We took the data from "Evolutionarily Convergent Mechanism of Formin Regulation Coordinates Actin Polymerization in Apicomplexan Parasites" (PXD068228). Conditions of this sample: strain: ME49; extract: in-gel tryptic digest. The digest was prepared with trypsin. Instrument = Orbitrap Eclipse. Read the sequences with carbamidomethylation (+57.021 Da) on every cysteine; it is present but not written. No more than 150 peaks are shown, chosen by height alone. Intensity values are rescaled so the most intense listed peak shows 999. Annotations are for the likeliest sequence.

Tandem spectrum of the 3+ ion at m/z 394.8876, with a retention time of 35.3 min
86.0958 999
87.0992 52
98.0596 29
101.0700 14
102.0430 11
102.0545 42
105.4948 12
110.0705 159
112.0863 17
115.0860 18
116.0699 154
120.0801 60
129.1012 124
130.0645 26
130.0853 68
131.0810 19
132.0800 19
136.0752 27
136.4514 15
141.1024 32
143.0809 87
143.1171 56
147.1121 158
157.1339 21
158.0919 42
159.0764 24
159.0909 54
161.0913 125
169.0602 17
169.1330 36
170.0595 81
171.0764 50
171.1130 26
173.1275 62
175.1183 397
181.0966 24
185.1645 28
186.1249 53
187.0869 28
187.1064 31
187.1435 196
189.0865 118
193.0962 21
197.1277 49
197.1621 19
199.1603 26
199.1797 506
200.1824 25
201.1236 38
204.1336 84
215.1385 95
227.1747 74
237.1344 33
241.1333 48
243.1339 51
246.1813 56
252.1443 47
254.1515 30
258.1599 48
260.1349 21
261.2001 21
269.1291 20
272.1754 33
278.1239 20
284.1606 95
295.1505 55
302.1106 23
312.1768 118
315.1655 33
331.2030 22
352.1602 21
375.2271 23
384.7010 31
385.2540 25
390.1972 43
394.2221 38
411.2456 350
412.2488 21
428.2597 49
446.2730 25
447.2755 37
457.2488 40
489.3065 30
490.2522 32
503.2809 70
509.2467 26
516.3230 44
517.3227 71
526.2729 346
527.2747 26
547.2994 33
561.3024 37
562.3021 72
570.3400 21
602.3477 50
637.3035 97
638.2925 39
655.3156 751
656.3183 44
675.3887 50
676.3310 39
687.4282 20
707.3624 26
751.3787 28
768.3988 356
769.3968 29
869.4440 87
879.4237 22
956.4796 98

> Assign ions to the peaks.
175.1183 -> y1, 312.1768 -> y2, 411.2456 -> y3, 526.2729 -> y4, 655.3156 -> y5, 768.3988 -> y6, 384.7010 -> y6^2, 869.4440 -> y7, 956.4796 -> y8, 227.1747 -> b2, 158.0919 -> y1-NH3, 295.1505 -> y2-NH3, 509.2467 -> y4-NH3, 637.3035 -> y5-H2O, 638.2925 -> y5-NH3, 751.3787 -> y6-NH3, 199.1797 -> a2, 161.0913 -> ST-CO internal, 171.0764 -> ST-H2O internal, 173.1275 -> IS-CO internal, 187.1435 -> TI-CO internal, 189.0865 -> ST internal, 197.1277 -> TI-H2O internal, 201.1236 -> IS internal, 215.1385 -> TI internal, 237.1344 -> VH internal, 243.1339 -> IE internal, 352.1602 -> DVH internal, 86.0958 -> immonium L/I, 102.0545 -> immonium E, 110.0705 -> immonium H, 112.0863 -> immonium R-NH3, 87.0992 -> immonium L/I M+1, 200.1824 -> a2 M+1, 412.2488 -> y3 M+1, 527.2747 -> y4 M+1, 656.3183 -> y5 M+1, 769.3968 -> y6 M+1

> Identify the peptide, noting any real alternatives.
LISTIEDVHR - 99%

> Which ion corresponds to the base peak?
You are looking at immonium L/I at m/z 86.0958, which corresponds to the immonium ion of leucine or isoleucine.

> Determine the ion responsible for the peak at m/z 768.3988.
The signal at m/z 768.3988 corresponds to y6, namely the last 6 residues (IEDVHR), charge 1+.